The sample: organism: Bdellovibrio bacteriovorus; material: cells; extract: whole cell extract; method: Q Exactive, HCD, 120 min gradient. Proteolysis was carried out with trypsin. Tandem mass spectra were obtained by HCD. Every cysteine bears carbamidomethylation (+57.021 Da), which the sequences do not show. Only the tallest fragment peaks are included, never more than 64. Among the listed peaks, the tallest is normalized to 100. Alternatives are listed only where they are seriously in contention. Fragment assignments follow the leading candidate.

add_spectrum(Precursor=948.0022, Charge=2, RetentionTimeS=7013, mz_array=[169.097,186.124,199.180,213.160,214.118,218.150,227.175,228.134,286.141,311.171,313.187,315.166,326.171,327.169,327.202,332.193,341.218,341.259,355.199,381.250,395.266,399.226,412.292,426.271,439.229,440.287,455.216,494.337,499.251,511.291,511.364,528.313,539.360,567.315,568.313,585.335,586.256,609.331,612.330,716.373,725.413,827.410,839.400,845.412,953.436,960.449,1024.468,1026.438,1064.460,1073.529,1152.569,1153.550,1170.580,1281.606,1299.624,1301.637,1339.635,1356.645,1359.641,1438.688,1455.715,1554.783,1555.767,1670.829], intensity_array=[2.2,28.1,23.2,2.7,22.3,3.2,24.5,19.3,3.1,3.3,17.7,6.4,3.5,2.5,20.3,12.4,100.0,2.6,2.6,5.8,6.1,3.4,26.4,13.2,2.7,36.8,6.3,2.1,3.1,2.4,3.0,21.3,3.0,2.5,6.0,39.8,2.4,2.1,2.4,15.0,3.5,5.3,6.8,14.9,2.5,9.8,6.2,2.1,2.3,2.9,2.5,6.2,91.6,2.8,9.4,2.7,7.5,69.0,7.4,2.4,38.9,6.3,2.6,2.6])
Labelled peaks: {"y2": 218.150, "y3": 332.193, "y5": 528.313, "y6": 585.335, "y7": 716.373, "y8": 845.412, "y9": 960.449, "y10": 1073.529, "y11": 1170.580, "y12": 1299.624, "y13": 1356.645, "y14": 1455.715, "y15": 1554.783, "b2": 227.175, "b3": 341.218, "b4": 440.287, "b5": 539.360, "b7": 725.413, "y3-NH3": 315.166, "y5-NH3": 511.291, "y6-NH3": 568.313, "y8-H2O": 827.410, "y11-H2O": 1152.569, "y11-NH3": 1153.550, "y12-H2O": 1281.606, "y14-NH3": 1438.688, "a2": 199.180, "a4": 412.292, "internal NV-CO": 186.124, "internal NV": 214.118, "internal IN": 228.134, "internal VGE": 286.141, "internal PVN": 311.171, "internal NVV": 313.187, "internal PID": 326.171, "internal INV": 327.202, "internal INVV": 426.271, "internal EPID": 455.216, "internal PIDEM": 586.256}
Possible identities: {"IINVVGEPIDEMGPVNAK": 0.99}
Modifications: none
Formula: C83H139N21O27S
Monoisotopic mass: 1893.9870 Da
Cleavages seen: 14 of 17
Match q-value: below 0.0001
Protein match: ATP synthase subunit beta (atpD, Q6MGM7)
Location: 93-110
Observed mass: 1893.990 Da
Order not fixed by the main ion series: P14-V15, A17-K18